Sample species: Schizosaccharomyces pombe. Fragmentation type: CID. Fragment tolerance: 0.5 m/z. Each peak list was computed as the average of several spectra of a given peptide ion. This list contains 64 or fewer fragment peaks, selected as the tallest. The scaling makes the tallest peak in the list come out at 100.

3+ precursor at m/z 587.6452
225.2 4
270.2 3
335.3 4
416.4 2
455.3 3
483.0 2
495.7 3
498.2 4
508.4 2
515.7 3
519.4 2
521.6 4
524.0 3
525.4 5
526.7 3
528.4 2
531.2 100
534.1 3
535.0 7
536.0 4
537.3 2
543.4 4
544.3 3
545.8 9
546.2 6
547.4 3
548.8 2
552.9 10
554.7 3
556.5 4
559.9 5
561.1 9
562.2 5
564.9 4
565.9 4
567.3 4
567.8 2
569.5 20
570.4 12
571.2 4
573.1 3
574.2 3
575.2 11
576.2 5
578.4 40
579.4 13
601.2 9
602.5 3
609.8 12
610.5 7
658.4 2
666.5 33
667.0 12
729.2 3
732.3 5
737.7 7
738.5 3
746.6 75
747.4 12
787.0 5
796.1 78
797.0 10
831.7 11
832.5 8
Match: VAVC(cam)LQTGTGVKPDTSK
ID confidence: confident, 99%
PTMs: carbamidomethylation on C4 | Elemental formula: C74H129N21O26S | Backbone bonds with an ion: 6 of 16 | Taxon: Schizosaccharomyces pombe | Order taken from the database: V1-A2, T7-D14, T15-K17
Assignments: 270.2 (b3+); 335.3 (y3+); 531.2 (y15+++); 543.4 (b5+); 545.8 (y11++); 609.8 (y12++); 666.5 (y13++); 746.6 (y14++); 796.1 (y15++); 831.7 (y16++ or y8+)